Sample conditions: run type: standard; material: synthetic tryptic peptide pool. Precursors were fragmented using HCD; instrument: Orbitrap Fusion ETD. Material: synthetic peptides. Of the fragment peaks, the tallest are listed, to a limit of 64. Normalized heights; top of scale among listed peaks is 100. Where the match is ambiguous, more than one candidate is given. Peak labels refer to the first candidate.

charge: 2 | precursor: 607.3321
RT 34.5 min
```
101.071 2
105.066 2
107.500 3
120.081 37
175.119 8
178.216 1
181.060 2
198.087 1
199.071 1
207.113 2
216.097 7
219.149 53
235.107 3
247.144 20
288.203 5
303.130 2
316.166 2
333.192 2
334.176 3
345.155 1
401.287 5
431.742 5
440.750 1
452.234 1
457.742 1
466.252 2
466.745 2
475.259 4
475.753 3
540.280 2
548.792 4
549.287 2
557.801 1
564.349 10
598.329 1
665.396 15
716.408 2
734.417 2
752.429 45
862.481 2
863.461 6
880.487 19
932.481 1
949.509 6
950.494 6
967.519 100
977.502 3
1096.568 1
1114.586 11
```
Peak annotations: y1 +R = 175.12; y2 +I = 288.20; y3 +L = 401.29; y4 +Y = 564.35; y5 +T = 665.40; y6 +S = 752.43; y7 +Q = 880.49; y7++ = 440.75; y8 +S = 967.52; y9 +F = 1114.59; y9++ = 557.80; b2 +VF = 247.14; b3 +S = 334.18; y6-H2O = 734.42; y7-H2O = 862.48; y7-NH3 = 863.46; y7-H2O++ = 431.74; y8-H2O = 949.51; y8-NH3 = 950.49; y8-H2O++ = 475.26; y8-NH3++ = 475.75; y9-H2O = 1096.57; y9-H2O++ = 548.79; b3-H2O = 316.17; a2 = 219.15; precursor-H2O++ = 598.33; int. SQ-H2O = 198.09; int. FS-CO = 207.11; int. SQ = 216.10; int. FS = 235.11; int. SQS = 303.13; immonium Q = 101.07; immonium F = 120.08; y9-H2O++ isotope = 549.29
Sequence: VFSQSTYLIR
Reliability: 99%
Next best: none
Modified residues: none
Chemical formula: C56H88N14O16
Explained intensity: 94%
Bond coverage: 9 of 9
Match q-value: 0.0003
Precursor neutral mass: 1212.650 Da
Order not shown by the fragments: none